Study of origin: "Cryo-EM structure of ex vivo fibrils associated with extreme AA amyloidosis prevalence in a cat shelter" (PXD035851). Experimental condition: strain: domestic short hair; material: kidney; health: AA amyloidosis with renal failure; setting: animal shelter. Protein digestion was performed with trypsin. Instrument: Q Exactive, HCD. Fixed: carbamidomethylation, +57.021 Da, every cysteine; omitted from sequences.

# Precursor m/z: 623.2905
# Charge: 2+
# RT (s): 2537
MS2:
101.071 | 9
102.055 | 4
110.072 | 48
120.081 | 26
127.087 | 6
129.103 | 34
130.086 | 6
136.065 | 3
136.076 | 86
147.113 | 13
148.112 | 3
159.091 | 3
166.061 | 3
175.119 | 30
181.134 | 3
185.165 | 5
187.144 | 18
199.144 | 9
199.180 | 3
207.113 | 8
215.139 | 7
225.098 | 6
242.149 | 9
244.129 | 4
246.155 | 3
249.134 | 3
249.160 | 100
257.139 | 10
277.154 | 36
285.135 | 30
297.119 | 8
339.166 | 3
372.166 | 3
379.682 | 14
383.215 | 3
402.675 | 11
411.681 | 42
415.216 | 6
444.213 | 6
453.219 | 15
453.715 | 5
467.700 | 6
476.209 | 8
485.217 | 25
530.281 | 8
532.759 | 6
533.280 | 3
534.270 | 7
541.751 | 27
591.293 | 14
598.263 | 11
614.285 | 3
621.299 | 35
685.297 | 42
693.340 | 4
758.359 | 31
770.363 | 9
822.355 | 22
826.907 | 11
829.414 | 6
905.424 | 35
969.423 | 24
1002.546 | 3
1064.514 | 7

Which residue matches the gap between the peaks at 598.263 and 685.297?
The gap is 87.034, which matches serine (S), residue mass 87.032.

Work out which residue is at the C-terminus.
Arginine, R.

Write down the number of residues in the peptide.
The peptide is 9 residues long.

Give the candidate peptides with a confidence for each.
{"YIFHSFM(+15.99)ER": 0.99}

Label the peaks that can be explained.
m/z 102.06: imm E
m/z 110.07: imm H
m/z 120.08: imm F
m/z 136.08: imm Y
m/z 175.12: y1
m/z 225.10: internal HS
m/z 249.16: a2
m/z 257.14: internal FH-CO
m/z 277.15: b2
m/z 285.14: internal FH
m/z 372.17: internal FHS
m/z 379.68: y6-CH4SO²⁺
m/z 402.68: y6-H2O²⁺
m/z 411.68: y6²⁺
m/z 453.22: y7-CH4SO²⁺
m/z 476.21: y7-H2O²⁺
m/z 485.22: y7²⁺
m/z 534.27: y4-CH4SO
m/z 591.29: prec-CH4SO²⁺
m/z 598.26: y4
m/z 614.29: prec-H2O²⁺
m/z 621.30: y5-CH4SO
m/z 685.30: y5
m/z 758.36: y6-CH4SO
m/z 822.36: y6
m/z 905.42: y7-CH4SO
m/z 969.42: y7

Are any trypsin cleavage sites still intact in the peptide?
Count: 0.

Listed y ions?
y1, y4, y5, y6 and y7.

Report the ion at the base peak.
The ion a2 accounts for m/z 249.160: the first 2 residues (YI), charge 1+, minus CO.